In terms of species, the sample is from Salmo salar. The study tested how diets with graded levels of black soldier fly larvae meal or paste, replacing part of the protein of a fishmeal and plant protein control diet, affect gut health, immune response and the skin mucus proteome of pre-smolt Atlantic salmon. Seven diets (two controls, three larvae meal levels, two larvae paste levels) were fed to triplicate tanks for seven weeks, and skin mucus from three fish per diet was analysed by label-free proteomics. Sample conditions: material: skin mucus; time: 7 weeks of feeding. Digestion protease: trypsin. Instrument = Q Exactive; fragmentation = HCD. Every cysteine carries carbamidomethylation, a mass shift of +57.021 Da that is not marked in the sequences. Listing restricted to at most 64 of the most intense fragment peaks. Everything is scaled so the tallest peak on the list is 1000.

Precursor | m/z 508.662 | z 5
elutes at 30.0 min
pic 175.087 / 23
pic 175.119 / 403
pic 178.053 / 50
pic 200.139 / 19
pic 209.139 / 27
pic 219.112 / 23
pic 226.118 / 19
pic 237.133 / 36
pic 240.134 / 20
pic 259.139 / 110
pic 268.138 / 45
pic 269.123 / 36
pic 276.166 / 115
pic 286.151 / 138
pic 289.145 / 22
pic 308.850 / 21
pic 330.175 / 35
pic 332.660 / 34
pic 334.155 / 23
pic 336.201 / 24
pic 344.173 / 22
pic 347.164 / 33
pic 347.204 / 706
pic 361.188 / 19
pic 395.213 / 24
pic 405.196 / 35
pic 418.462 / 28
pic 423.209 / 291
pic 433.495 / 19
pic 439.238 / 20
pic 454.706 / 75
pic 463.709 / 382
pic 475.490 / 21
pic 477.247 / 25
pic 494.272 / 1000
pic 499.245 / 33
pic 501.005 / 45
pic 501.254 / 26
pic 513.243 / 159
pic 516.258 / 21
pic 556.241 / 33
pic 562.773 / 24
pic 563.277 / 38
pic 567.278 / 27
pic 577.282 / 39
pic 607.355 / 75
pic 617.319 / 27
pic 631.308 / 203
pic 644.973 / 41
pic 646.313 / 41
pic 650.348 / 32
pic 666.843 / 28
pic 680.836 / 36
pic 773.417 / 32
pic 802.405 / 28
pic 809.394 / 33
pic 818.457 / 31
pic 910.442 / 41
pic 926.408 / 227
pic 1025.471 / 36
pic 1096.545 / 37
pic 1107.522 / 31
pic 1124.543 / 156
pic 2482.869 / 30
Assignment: ERHPGSFDVVHVKDSAGNIFATR
Certainty: 0.99
Mods: none
Formula: C111H171N35O34
Share of listed intensity explained: 85%
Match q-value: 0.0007
Observed mass: 2538.274 Da
Peak assignments: 175.119 (y1); 209.139 (internal VH-CO); 219.112 (internal FA); 237.133 (internal VH); 259.139 (y2-NH3); 268.138 (b2-H2O); 269.123 (b2-NH3); 276.166 (y2); 286.151 (b2); 289.145 (b5++); 330.175 (y3-NH3); 332.660 (b6++); 336.201 (internal VVH); 347.204 (y3); 395.213 (a3); 405.196 (b3-H2O); 423.209 (b3); 454.706 (b8-H2O++); 463.709 (b8++); 477.247 (y4-NH3); 494.272 (y4); 513.243 (b9++); 562.773 (b10++); 577.282 (b5); 607.355 (y5); 631.308 (b11++); 644.973 (b18+++); 646.313 (b6-H2O); 680.836 (b12++); 802.405 (b14++); 926.408 (b8); 1025.471 (b9); 1096.545 (a10); 1107.522 (b10-NH3); 1124.543 (b10)